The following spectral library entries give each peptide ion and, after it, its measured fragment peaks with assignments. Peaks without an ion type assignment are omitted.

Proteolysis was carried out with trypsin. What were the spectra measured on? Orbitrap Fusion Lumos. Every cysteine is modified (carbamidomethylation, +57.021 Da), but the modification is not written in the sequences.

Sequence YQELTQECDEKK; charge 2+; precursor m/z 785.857
129.102	164	y1-18
130.086	39	y1-17
136.075	999	imm(Y)
147.112	87	y1
215.137	31	int. LT
230.114	65	int. TQ
258.108	132	int. QE
264.134	36	a2
275.102	195	b2-17
275.207	99	y2
276.065	39	int. CD
292.129	723	b2
359.157	33	int. TQE
386.238	53	y3-18
404.146	49	b3-17
404.249	90	y3
405.106	53	int. ECD
421.169	419	b3
519.283	47	y4
534.150	45	int. ECDE
679.308	250	y5
808.348	267	y6
918.397	54	y7-18
936.402	181	y7
1020.432	39	y8-17
1037.450	642	y8
1150.529	417	y9
1262.535	51	y10-17
1279.576	630	y10
1389.625	167	y11-18
Chance of being right: 99%

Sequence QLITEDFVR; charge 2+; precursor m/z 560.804
101.071	23	a1
102.055	14	imm(E)
120.081	30	imm(F)
158.092	15	y1-17
175.119	145	y1
187.144	56	int. IT-28
197.128	282	int. IT-18
214.155	452	a2
215.138	76	int. IT
224.139	202	b2-18
225.123	27	b2-17
242.149	137	b2
263.102	16	int. DF
337.223	64	b3-18
338.206	51	b3-17
355.233	27	b3
431.226	18	y7-18(2+)
438.270	20	b4-18
439.255	47	b4-17
536.277	15	y4
665.324	346	y5
748.360	19	y6-18
749.349	12	y6-17
766.371	717	y6
861.448	60	y7-18
879.454	999	y7
992.537	64	y8
Chance of being right: 99%

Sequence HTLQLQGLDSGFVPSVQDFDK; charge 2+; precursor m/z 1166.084
101.071	25	imm(Q)
110.071	203	imm(H)
120.081	61	imm(F)
129.102	35	y1-18
130.086	26	y1-17
147.112	52	y1
167.080	32	int. PS-18
185.092	33	int. PS
211.118	35	a2
221.103	30	b2-18
239.113	301	b2
242.149	47	int. LQ
244.092	30	int. QD
262.140	87	y2
266.148	47	int. VPS-18
284.159	45	int. VPS
343.158	34	int. VQD
352.198	53	b3
409.207	133	y3
412.219	63	int. PSVQ
452.259	37	a4
462.245	43	b4-18
480.255	193	b4
524.233	149	y4
527.243	174	int. PSVQD
565.345	90	a5
575.328	47	b5-18
593.339	152	b5
634.283	46	y5-18
635.269	121	y5-17
652.290	135	y5
703.380	50	b6-18
721.399	108	b6
751.357	90	y6
778.419	34	b7
838.397	65	y7
891.500	65	b8
917.430	137	y8-18
935.445	999	y8
988.508	39	b9-18
1006.513	51	b9
1034.514	89	y9
1150.588	73	b11
1238.595	48	y11
1269.650	59	a12
1279.646	59	b12-18
1297.644	87	b12
1325.621	34	y12
1378.706	58	b13-18
1396.727	92	b13
1610.781	47	y15
Chance of being right: 99%

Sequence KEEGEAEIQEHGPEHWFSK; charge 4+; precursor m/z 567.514
101.071	124	imm(Q)
102.054	382	imm(E)
110.071	724	imm(H)
129.102	621	y1-18
130.086	169	y1-17
147.112	226	y1
159.091	210	imm(W)
201.087	134	int. EA
234.144	333	y2
240.132	149	b2-18
258.144	121	b2
267.109	255	int. EH
381.214	241	y3
573.253	327	b5
627.293	128	y10(2+)
644.287	311	b6
682.316	195	y11-18(2+)
691.319	133	y11(2+)
704.354	123	y5
773.329	853	b7
803.370	147	y13-18(2+)
930.444	246	y7
987.460	546	y8
1124.522	591	y9
1364.604	999	y11-17
1494.709	736	y12
Chance of being right: 99%

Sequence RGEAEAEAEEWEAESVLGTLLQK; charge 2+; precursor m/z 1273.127
129.102	111	y1-18
147.112	145	y1
159.091	180	imm(W)
201.087	105	int. EA
242.150	145	int. LQ
254.150	196	int. LGT-18
257.160	281	y2-18
258.144	417	y2-17
272.159	143	int. LGT
275.171	225	y2
316.127	99	int. EW
385.244	133	int. LGTL
388.254	281	y3
501.340	243	y4
543.253	147	b5
602.388	129	y5
629.769	115	b11(2+)
659.409	339	y6
715.340	112	a7
729.811	272	b13(2+)
743.336	333	b7
772.496	206	y7
794.333	172	b14(2+)
814.368	225	b8
828.840	511	b15-18(2+)
829.323	281	b15-17(2+)
837.849	98	b15(2+)
943.415	312	b9
958.590	151	y9
1055.424	90	b10-17
1072.453	900	b10
1258.528	434	b11
1264.620	123	prec-17(2+)
1387.574	999	b12
1458.613	150	b13
1587.649	169	b14
1674.666	96	b15
1745.761	107	a16
1755.748	244	b16-18
1773.747	134	b16
1886.856	100	b17
Chance of being right: 99%

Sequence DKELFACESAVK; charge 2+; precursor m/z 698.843
120.080	56	imm(F)
129.102	738	y1-18
130.086	104	y1-17
147.113	199	y1
215.139	82	int. EL-28
226.118	436	b2-18
227.100	60	b2-17
232.074	37	int. AC
243.133	70	int. EL
244.129	322	b2
246.181	106	y2
290.079	76	int. CE
317.217	74	y3
345.175	63	a3
355.159	331	b3-18
361.118	45	int. ACE
373.171	532	b3
404.250	242	y4
448.147	70	int. ACES
458.262	44	a4
486.256	182	b4
508.185	42	int. FACE
533.293	107	y5
693.321	284	y6
704.364	49	b6
764.358	650	y7
911.428	999	y8
1024.510	701	y9
1080.464	39	b9
1135.548	120	y10-18
1151.509	38	b10
1153.554	549	y10
1281.652	104	y11
Chance of being right: 99%